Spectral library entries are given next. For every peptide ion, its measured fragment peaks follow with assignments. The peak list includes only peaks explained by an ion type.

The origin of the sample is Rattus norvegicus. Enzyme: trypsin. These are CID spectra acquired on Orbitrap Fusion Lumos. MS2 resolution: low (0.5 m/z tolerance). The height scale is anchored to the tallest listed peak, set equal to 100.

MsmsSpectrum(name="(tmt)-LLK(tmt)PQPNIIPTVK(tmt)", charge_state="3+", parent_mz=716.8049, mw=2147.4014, peaks={376.2: (6, "y1"), 625.3: (30, "b7^2"), 655.3: (9, "y4-H2O"), 673.4: (97, "y4"), 674.4: (23, "y4 13C"), 681.9: (75, "b8^2"), 710.8: (8, "p-H2O^3"), 738.4: (100, "b9^2"), 786.5: (13, "y5"), 813.4: (17, "b3"), 903.5: (11, "y12^2"), 1110.7: (11, "y8")})
Chance of being right: 99%

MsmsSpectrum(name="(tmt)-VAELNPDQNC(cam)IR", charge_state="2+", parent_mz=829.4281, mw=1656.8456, peaks={301.3: (8, "a1"), 329.2: (13, "b1"), 400.3: (11, "b2"), 501.4: (6, "a3"), 529.3: (48, "b3"), 545.2: (4, "y4-NH3"), 562.3: (4, "y4"), 614.4: (4, "a4"), 642.4: (31, "b4"), 672.3: (6, "y5-H2O"), 673.3: (12, "y5-NH3"), 690.3: (100, "y5"), 691.1: (8, "y5 13C"), 728.5: (8, "a5"), 756.4: (70, "b5"), 757.5: (4, "b5 13C"), 788.4: (4, "y6-NH3"), 805.3: (5, "y6"), 820.7: (47, "p-H2O^2"), 853.4: (4, "b6"), 884.3: (3, "y7-H2O"), 902.4: (58, "y7"), 903.4: (3, "y7 13C"), 968.5: (100, "b7"), 969.6: (4, "b7 13C"), 999.4: (4, "y8-NH3"), 1016.5: (36, "y8"), 1096.5: (6, "b8"), 1129.6: (35, "y9"), 1130.5: (3, "y9 13C"), 1210.6: (5, "b9"), 1258.6: (15, "y10"), 1329.7: (49, "y11"), 1330.6: (4, "y11 13C"), 1370.7: (6, "b10"), 1483.8: (5, "b11")})
Chance of being right: 99%

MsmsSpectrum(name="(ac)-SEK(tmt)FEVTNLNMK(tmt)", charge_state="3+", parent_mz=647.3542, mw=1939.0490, peaks={376.3: (29, "y1"), 424.7: (4, "y5^2"), 446.8: (11, "b5^2"), 475.3: (8, "y6^2"), 496.3: (31, "b6^2"), 507.3: (21, "y2"), 524.8: (7, "y7^2"), 537.9: (10, "b7-H2O^2"), 546.8: (12, "b7^2"), 561.6: (30, "y10^3"), 594.9: (10, "b8-H2O^2"), 616.4: (8, "b3"), 621.4: (45, "y3"), 622.3: (8, "y3 13C"), 641.6: (21, "p-H2O^3"), 660.5: (100, "b9^2"), 717.4: (22, "b10^2 or y4-NH3"), 734.4: (9, "y4"), 763.5: (4, "b4"), 783.0: (40, "b11^2"), 848.4: (6, "y5"), 892.5: (15, "b5"), 949.5: (6, "y6"), 991.5: (11, "b6"), 992.6: (5, "b6 13C"), 1092.5: (5, "b7")})
Chance of being right: 99%

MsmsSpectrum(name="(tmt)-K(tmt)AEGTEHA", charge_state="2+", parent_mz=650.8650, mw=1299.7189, peaks={227.1: (7, "y2"), 496.3: (2, "y5-H2O"), 514.2: (12, "y5"), 537.8: (52, "b6^2"), 587.4: (9, "b1"), 606.4: (100, "b7^2"), 625.2: (2, "y6-H2O"), 630.4: (2, "a2"), 641.9: (50, "p-H2O^2"), 658.4: (2, "b2"), 714.3: (7, "y7"), 787.4: (17, "b3"), 844.5: (2, "b4"), 945.5: (5, "b5"), 1074.7: (37, "b6")})
Chance of being right: 99%